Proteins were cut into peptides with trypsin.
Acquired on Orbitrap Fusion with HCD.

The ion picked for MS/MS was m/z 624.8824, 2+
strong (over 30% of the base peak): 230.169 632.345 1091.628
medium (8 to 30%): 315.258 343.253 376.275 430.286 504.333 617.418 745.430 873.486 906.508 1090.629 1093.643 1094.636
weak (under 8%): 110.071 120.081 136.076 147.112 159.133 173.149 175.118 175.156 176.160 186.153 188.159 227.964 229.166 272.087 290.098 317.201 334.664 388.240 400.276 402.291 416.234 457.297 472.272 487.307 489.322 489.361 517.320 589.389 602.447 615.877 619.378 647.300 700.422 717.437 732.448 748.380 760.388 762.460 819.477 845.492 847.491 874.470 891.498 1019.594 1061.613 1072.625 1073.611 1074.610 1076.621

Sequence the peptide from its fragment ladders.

Taking the precursor at m/z 624.8824 with its charge of 2+, we get a neutral mass of 1247.750 Da.

y ladder, read from the C-terminal end, beginning with water plus a proton (19.018):
y1 376.275: +357.257 = K(+229.16)
y2 504.333: +128.058 = Q
y3 617.418: +113.085 = L/I
y4 732.448: +115.030 = D
y5 819.477: +87.029 = S
y6 906.508: +87.031 = S
Remainder from the last y ion to MH+: 342.25 = L/I with the terminal +229.16

Beginning at a proton (1.007), read the b ions from the N-terminus:
b1 343.253: +342.246 = L/I with the terminal +229.16
b2 430.286: +87.033 = S
b3 517.320: +87.034 = S
b4 632.345: +115.025 = D
b5 745.430: +113.085 = L/I
b6 873.486: +128.056 = Q
From the end of the b ladder to the whole peptide (MH+, less water): 357.26 = K(+229.16)

The spectrum is assigned to [+229.1629]-LSSDLQK[+229.1629], calculated mass 1247.749 Da. Caveat: nothing in these steps tells L from I.

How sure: very high, 99%
Labelled peaks: 376.275 -> y1; 504.333 -> y2; 617.418 -> y3; 732.448 -> y4; 819.477 -> y5; 906.508 -> y6; 343.253 -> b1; 430.286 -> b2; 517.320 -> b3; 632.345 -> b4; 745.430 -> b5; 873.486 -> b6; 487.307 -> y2-NH3; 315.258 -> a1; 402.291 -> a2; 489.322 -> a3; 717.437 -> a5; 845.492 -> a6; 615.877 -> precursor-H2O++; 272.087 -> int SSD-H2O; 290.098 -> int SSD; 230.169 -> intact tag